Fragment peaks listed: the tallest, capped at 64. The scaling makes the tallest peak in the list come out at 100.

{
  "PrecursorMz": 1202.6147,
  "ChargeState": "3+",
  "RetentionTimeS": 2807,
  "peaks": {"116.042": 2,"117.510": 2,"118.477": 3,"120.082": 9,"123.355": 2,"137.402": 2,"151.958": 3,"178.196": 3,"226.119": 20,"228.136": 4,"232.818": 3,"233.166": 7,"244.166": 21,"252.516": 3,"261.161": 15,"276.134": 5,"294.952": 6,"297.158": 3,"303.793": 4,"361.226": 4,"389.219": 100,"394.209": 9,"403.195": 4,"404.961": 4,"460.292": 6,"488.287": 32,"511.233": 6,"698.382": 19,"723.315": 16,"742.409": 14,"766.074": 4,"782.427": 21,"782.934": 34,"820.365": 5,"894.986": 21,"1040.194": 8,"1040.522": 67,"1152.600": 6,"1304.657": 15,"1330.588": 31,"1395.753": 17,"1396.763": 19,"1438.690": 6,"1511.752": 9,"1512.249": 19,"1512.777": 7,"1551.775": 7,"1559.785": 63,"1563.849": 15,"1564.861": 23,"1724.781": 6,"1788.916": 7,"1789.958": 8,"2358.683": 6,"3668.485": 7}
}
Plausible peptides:
1. IFQVPPGQMPN[+0.9840]GNFFAAPQPAPGAAAASKPNSTVPK (confidence 70%)
2. IFQVPPGQMPNGN[+0.9840]FFAAPQPAPGAAAASKPNSTVPK (confidence 15%)
These differ only in where the modification sits.
Protein match: DnaJ homolog subfamily C member 14 (DNAJC14, Q6Y2X3)
Position in protein: 650-685
Assignments, assuming the first: immonium F (120.082); int(PQ) (226.119); int(QV) (228.136); a2+ (233.166); y2+ (244.166); b2+ (261.161); int(FQ) (276.134); int(APQ) (297.158); a3+ (361.226); b3+ (389.219); int(APQP) (394.209); a4+ (460.292); b4+ (488.287); int(PPGQM) (511.233); y15++ (698.382); y7+ (742.409); y17++ (782.427); y17++ iso1 (782.934); y19++ (894.986); y27++ (1304.657); y15+ (1395.753); y15+ iso1 (1396.763); y32++ (1559.785); y17+ (1563.849); y17+ iso1 (1564.861)

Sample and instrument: Sample organism: Homo sapiens. Protease used: trypsin. Peptides were fragmented with HCD.